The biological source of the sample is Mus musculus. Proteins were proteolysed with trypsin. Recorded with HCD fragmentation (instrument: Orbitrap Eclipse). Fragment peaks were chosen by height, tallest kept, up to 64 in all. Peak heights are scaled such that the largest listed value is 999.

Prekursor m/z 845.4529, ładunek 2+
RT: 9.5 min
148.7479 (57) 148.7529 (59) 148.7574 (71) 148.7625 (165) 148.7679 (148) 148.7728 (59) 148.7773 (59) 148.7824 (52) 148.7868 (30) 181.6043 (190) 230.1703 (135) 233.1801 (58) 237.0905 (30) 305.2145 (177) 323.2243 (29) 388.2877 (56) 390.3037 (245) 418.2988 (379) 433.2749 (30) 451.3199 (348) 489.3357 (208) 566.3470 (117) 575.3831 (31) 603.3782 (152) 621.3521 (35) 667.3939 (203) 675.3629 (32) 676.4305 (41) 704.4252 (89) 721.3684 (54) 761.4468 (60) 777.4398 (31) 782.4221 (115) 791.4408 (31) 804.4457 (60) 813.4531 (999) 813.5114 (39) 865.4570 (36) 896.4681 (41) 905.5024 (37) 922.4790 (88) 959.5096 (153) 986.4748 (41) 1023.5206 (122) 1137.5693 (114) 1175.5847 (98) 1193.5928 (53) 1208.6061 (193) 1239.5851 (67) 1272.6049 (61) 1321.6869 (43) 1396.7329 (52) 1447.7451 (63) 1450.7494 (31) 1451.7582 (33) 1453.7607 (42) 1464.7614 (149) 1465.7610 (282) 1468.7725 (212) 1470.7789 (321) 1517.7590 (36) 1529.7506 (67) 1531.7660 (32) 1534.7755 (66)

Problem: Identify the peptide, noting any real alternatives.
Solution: [+304.2071]-IANTGM[+15.9949]DTDK[+304.2071] (firm)

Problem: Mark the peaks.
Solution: 451.3199: y1+ | 566.3470: y2+ | 667.3939: y3+ | 782.4221: y4+ | 986.4748: y6+ | 1272.6049: y9+ | 418.2988: b1+ | 489.3357: b2+ | 603.3782: b3+ | 704.4252: b4+ | 761.4468: b5+ | 1239.5851: b9+ | 865.4570: y5-CH4SO+ | 922.4790: y6-CH4SO+ | 1023.5206: y7-CH4SO+ | 1137.5693: y8-CH4SO+ | 1208.6061: y9-CH4SO+ | 959.5096: b7-CH4SO+ | 1175.5847: b9-CH4SO+ | 390.3037: a1+ | 575.3831: a3+ | 676.4305: a4+ | 813.4531: precursor-CH4SO++ | 305.2145: tag ion